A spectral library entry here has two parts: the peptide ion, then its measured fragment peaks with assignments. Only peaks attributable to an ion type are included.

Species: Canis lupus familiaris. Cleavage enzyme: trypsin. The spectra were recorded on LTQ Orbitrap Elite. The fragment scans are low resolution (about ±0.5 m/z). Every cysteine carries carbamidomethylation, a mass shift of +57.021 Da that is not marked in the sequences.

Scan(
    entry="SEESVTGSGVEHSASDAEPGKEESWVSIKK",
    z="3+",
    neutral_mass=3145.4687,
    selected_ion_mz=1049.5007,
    mz=[1308.4,1257.9,694.5,1759.8,1760.7,1229.5,1387.8,1500.9,1107.8,1336.8,1401.6,1559.7,1105.6,959.5,974.6,1630.8,759.4,1150.6,1588.9,895.6,1427.8,1588.0,976.6,1560.7,1106.5,1327.6,1631.7],
    intensity=[100.00,65.33,50.29,28.86,28.22,21.81,19.52,17.48,15.17,14.81,13.78,13.64,12.27,11.58,10.97,10.46,9.65,9.36,9.36,8.79,8.62,8.58,8.33,8.18,7.50,7.05,7.04],
    ion=["y25(2+)","y24(2+)","y12(2+)","b18","b18+i","y23(2+)","y12","b29(2+)","y20(2+)","b26(2+)","y27(2+)","b16","y9","y8-17","y18(2+)","b17","b8-18 or y13(2+)","b23(2+)","y14+i","y16(2+)","b28-18(2+)","y14","y8","b16+i","y9+i","b26-18(2+)","b17+i"]
)
Match probability: 0.99

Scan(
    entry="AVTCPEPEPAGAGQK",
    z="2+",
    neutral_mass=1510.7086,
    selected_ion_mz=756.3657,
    mz=[1080.5,1081.6,854.3,540.9,671.3,620.7,658.2,855.4,628.3,414.1,432.0,884.4,747.5,1052.5,1180.5,332.1,629.4,460.2,983.4,1062.6,640.2,885.4,866.3,1240.6,1341.6,1181.6,659.2,1365.6,984.5,867.5],
    intensity=[100.00,43.48,38.45,24.08,23.63,16.78,15.33,14.10,13.99,9.95,8.56,7.91,6.52,5.09,4.87,4.70,4.46,4.08,3.95,3.81,3.60,3.29,3.17,2.79,2.56,2.32,2.10,1.96,1.53,1.51],
    ion=["y11","y11+i","y9","y11(2+)","y13(2+)","y12(2+)","b6","y9+i","y7","b4-18","b4","b8","prec-18(2+)","b10","b12","y3","y7+i","y5","y10","y11-18","b6-18","b8+i","b8-18","y12","y13","b12+i","b6+i","b14","y10+i","b8-18+i"]
)
Match probability: 0.99